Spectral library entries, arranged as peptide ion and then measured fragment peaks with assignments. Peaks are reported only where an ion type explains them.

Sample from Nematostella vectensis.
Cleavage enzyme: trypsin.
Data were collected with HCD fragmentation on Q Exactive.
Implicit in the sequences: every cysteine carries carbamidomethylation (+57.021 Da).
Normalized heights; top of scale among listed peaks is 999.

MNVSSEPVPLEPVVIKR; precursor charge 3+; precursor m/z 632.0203
169.13	283	PV-CO internal
175.12	244	y1
183.15	235	PL-CO internal
186.12	79	NV-CO internal
197.13	177	PV internal
211.14	205	PL internal
214.12	106	NV internal
227.10	95	EP internal
229.06	116	b2-NH3
246.09	752	b2
303.21	60	y2
314.13	72	SEP internal
340.19	255	PLE internal
345.16	170	b3
356.25	145	y6++
401.17	88	SSEP internal
411.77	79	y7-H2O++
432.19	60	b4
515.37	88	y4
525.84	852	y9++
623.90	93	y11++
648.26	81	b6
711.49	704	y6
775.45	94	y14++
840.53	245	y7
953.61	102	y8
1050.67	999	y9
1246.79	145	y11
Estimated probability: 99%

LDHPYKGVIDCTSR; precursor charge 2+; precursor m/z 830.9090
158.09	14	y1-NH3
175.12	74	y1
225.10	15	DH-CO internal
233.13	97	PY-CO internal
235.12	286	HP internal
253.09	71	DH internal
261.12	105	PY internal
292.17	24	YK internal
338.18	33	a3
348.17	188	b3-H2O
363.19	18	y3
366.18	773	b3
389.22	92	PYK internal
398.18	26	HPY internal
463.23	22	b4
518.27	110	y9++
523.23	360	y4
599.79	65	y10++
626.29	83	b5
638.26	73	y5
648.32	518	y11++
658.39	20	PYKGVI internal
707.85	701	y12-H2O++
716.85	722	y12++
751.34	150	y6
754.39	84	b6
774.36	38	y13++
811.41	21	b7
821.90	346	prec-H2O++
850.41	79	y7
892.48	20	b8-H2O
907.43	607	y8
910.47	32	b8
1035.52	237	y9
1138.59	77	b10
1198.59	253	y10
1278.63	26	y11-NH3
1295.64	999	y11
Estimated probability: 99%

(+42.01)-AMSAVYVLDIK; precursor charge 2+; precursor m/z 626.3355
104.05	917	imm. M
129.10	999	y1-H2O
130.09	181	y1-NH3
136.08	663	imm. Y
147.11	364	y1
217.10	232	a2
245.09	208	b2
258.14	80	SAV internal
260.20	287	y2
314.12	494	b3-H2O
332.12	96	b3
375.22	159	y3
385.15	421	b4-H2O
403.16	137	b4
502.23	209	b5
750.44	326	y6
849.50	207	y7
Estimated probability: 99%

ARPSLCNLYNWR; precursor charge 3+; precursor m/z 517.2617
133.04	269	imm. C(cam)
136.08	755	imm. Y
159.09	110	imm. W
175.12	335	y1
201.12	218	SL internal
211.12	278	b2-NH3
228.15	163	b2
275.08	66	CN internal
343.18	96	b6++
344.17	79	y2-NH3
361.20	143	y2
400.20	73	b7++
412.23	222	b4
456.74	91	b8++
458.21	102	y3-NH3
475.24	637	y3
497.32	202	a5
525.31	405	b5
638.30	999	y4
685.34	166	b6
751.39	172	y5
799.39	391	b7
848.40	81	y6-NH3
865.43	197	y6
912.47	84	b8
Estimated probability: 99%